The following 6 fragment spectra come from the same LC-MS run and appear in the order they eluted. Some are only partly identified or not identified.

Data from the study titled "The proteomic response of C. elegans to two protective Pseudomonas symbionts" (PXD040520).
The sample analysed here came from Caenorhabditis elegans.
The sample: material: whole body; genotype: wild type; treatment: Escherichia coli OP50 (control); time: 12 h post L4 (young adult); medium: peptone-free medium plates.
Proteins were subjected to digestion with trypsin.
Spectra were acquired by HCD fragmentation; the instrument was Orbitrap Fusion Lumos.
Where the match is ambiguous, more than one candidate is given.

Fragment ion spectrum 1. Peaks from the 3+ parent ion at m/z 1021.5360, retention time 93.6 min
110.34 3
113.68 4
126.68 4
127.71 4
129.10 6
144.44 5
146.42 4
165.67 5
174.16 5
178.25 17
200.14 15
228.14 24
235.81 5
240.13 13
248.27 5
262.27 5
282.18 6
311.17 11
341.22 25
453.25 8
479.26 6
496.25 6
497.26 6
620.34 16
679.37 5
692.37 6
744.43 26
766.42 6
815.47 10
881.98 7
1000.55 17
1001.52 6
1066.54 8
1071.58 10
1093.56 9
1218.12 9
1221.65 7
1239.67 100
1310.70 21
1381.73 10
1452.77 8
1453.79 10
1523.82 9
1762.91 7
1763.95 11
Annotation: y1-H2O 129.10, a2 200.14, b2 228.14, int. APA 240.13, int. APAA 311.17, b3 341.22, int. PAAAAA 453.25, int. PAPAAA 479.26, y14^2 620.34, y7 744.43, y8 815.47, y21^2 881.98, y11 1000.55, y26^2 1066.54, y12 1071.58, y27-NH3^2 1093.56, y14-H2O 1221.65, y14 1239.67, y15 1310.70, y16 1381.73, y17 1452.77, y18 1523.82, y21 1762.91
Top hit: NLITSVSSGAGSGPAPAAAAAAPAAGGAAPAAETKK as its M+1 isotope (90%)
Elemental formula: C130H217N39O46
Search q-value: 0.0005
Measured neutral mass: 3061.586 Da (M+1 peak)

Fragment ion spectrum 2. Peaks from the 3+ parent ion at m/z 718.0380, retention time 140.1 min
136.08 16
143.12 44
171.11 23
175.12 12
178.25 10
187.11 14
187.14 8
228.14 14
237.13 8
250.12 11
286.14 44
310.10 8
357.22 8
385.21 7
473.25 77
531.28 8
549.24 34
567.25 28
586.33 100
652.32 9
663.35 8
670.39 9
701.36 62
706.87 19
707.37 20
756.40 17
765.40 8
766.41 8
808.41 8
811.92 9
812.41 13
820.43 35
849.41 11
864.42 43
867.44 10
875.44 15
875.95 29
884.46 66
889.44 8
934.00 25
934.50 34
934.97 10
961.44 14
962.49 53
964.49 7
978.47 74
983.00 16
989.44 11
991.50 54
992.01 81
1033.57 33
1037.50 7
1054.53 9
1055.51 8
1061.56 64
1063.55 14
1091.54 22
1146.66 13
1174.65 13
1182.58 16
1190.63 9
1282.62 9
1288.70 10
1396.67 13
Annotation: no assignments
Top hit: unidentified
Measured neutral mass: 2151.092 Da

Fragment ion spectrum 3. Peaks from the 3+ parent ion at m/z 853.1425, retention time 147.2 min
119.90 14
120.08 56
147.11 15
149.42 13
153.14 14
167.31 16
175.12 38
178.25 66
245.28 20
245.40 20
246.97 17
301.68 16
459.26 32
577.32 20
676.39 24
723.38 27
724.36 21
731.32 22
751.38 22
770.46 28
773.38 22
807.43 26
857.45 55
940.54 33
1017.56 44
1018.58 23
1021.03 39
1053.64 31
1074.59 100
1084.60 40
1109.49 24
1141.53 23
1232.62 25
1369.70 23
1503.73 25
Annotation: y1 147.11, y5 577.32, y6 676.39, b7 770.46, y7 807.43, b9 940.54, y9 1017.56, b10 1053.64, y10 1074.59
Top hit: KITDVVNIGIGGSDLGPLMVTESLK as its M+1 isotope (90%)
Elemental formula: C112H194N28O37S
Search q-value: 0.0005
Measured neutral mass: 2556.406 Da (M+1 peak)

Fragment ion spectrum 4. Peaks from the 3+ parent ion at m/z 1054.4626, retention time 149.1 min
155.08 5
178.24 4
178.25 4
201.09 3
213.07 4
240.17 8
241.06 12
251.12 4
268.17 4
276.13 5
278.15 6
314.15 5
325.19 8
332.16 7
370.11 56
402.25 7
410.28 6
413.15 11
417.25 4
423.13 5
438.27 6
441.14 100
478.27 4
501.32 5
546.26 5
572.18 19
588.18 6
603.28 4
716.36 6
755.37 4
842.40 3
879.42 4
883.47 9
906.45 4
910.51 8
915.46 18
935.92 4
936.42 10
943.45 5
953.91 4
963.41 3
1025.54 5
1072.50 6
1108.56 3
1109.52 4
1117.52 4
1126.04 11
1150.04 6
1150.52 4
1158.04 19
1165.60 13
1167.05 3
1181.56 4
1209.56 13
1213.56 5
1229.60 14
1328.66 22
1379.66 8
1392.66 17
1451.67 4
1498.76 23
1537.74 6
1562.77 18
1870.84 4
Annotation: int. EA 201.09, a2 213.07, b2 241.06, int. FQ 276.13, y2 278.15, int. PSF-H2O 314.15, int. PSF 332.16, b3 370.11, a4 413.15, b4-H2O 423.13, b4 441.14, y4 478.27, b5 572.18, y6 755.37, y7 842.40, y17^2 935.92, y8 943.45, y9 1072.50, y20^2 1109.52, y21-CH4SO^2 1126.04, y21^2 1158.04, y10 1209.56, y22-NH3^2 1213.56, y12 1379.66, y14 1537.74, y17 1870.84
Top hit: C[+39.9949]PEAMFQPSFLGM[+15.9949]ESAGIHETSYNSIMK (75%)
Measured neutral mass: 3160.366 Da

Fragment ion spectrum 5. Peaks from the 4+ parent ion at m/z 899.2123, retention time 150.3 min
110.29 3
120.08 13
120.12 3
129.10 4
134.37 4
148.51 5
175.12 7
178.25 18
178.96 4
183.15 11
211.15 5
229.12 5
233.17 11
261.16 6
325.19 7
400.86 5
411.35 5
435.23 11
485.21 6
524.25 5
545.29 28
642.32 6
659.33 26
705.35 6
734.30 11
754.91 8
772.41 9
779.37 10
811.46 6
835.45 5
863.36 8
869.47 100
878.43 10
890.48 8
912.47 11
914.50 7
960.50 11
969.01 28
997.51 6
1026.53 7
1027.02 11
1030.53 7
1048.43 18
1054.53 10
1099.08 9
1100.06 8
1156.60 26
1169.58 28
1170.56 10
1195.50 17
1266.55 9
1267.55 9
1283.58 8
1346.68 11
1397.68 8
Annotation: imm(F) 120.08, y1 175.12, int. PI-CO 183.15, int. PI 211.15, int. ID 229.12, a2 233.17, b2 261.16, int. PIN 325.19, y7^2 435.23, y4 545.29, y5 659.33, b7 705.35, b15^2 754.91, y6 772.41, b16^2 811.46, y7 869.47, b19-NH3^2 960.50, b19^2 969.01, y8 997.51, b10 1030.53, y9 1054.53, b21^2 1099.08, b22^2 1156.60
Top hit: IFN[+0.9840]GSGKPIDKGPPVLAEDFLDINGQPINPWSR as its M+1 isotope (90%)
Elemental formula: C164H250N42O49
Measured neutral mass: 3592.820 Da (M+1 peak)

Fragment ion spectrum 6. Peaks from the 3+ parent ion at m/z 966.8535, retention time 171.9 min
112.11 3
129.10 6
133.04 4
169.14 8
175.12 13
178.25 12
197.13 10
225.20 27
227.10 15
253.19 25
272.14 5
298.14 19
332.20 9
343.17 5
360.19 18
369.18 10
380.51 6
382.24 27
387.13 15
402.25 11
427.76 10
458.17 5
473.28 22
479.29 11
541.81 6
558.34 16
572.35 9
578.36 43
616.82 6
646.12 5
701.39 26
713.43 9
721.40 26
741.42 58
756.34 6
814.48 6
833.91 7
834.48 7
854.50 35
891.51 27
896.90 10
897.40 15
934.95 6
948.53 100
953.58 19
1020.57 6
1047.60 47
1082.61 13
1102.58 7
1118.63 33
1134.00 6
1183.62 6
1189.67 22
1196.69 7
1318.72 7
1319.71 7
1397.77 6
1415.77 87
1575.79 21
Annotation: a1 112.11, imm(C(cam)) 133.04, int. PV-CO 169.14, y1 175.12, int. PV 197.13, a2 225.20, int. EP 227.10, b2 253.19, y2-NH3 272.14, int. PEA 298.14, int. PVY 360.19, int. PEAA 369.18, b3 382.24, int. C[+57.0215]PE 387.13, y3 402.25, int. C[+57.0215]PEA 458.17, int. PVYL 473.28, b4 479.29, y5 558.34, int. PVYLV 572.35, b5 578.36, int. PVYLVE 701.39, y6 721.40, b6 741.42, y7 834.48, b7 854.50, y8 891.51, y9 948.53, b8 953.58, y10 1047.60, b9 1082.61, y11 1118.63, y12 1189.67, y13 1318.72, y13 iso1 1319.71, y14-H2O 1397.77, y14 1415.77, y15 1575.79
Top hit: [+26.0157]-LLEPVYLVEIQC[+57.0215]PEAAVGGIYGVLNR (90%)
Mass error: +0.9 ppm
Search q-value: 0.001
Measured neutral mass: 2897.539 Da